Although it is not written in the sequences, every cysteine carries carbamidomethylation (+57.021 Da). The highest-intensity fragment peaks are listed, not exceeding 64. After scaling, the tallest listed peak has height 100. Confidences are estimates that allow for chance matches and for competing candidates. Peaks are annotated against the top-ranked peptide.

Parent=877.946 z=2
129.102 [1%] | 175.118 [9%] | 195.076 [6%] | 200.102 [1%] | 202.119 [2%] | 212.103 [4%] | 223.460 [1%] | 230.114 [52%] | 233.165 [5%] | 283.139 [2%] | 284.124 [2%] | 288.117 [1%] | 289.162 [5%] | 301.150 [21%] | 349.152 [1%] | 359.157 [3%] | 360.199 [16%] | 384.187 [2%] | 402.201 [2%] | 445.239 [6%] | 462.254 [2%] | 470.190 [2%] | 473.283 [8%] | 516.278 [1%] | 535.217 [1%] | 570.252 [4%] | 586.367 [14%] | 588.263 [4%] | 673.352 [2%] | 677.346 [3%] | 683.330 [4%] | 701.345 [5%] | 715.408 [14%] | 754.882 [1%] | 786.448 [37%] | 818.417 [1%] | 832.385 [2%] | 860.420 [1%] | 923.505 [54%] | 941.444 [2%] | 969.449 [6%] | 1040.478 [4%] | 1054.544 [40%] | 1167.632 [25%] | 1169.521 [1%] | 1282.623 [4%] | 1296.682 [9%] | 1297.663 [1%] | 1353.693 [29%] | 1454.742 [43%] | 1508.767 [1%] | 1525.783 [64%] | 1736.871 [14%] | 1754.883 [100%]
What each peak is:
y1 175.12
int. QA 200.10
a2 202.12
b2-H2O 212.10
b2 230.11
b3-H2O 283.14
b3-NH3 284.12
int. TGE 288.12
y2 289.16
b3 301.15
int. ATGE 359.16
y3 360.20
b4-H2O 384.19
b4 402.20
y8(2+) 462.25
y4 473.28
b6-H2O 570.25
y5 586.37
b6 588.26
a7 673.35
y12(2+) 677.35
b7-H2O 683.33
b7 701.35
y6 715.41
y14-NH3(2+) 754.88
y7 786.45
y15-H2O(2+) 818.42
b8 832.39
y8 923.51
b9 969.45
b10 1040.48
y9 1054.54
y10 1167.63
b11 1169.52
b12 1282.62
y11 1296.68
y12 1353.69
y13 1454.74
y14-NH3 1508.77
y14 1525.78
precursor 1754.88
Plausible peptides:
- TQATGELMHAELLANR [near certain, 99%]
Modifications: none
Calculated monoisotopic mass: 1753.8781 Da
Bond coverage: 14 of 15
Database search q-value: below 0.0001
From protein: Putative ferritin, Dps family protein (dps2, A0A060HLA0)
Organism: Nitrososphaera viennensis

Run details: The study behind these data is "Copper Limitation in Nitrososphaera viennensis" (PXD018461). Organism(s): Nitrososphaera viennensis EN76. enzyme=trypsin. Instrument for these spectra: Q Exactive Plus. Peaks come from MaxQuant's processed lists, in which most multiply charged fragments are given as 1+.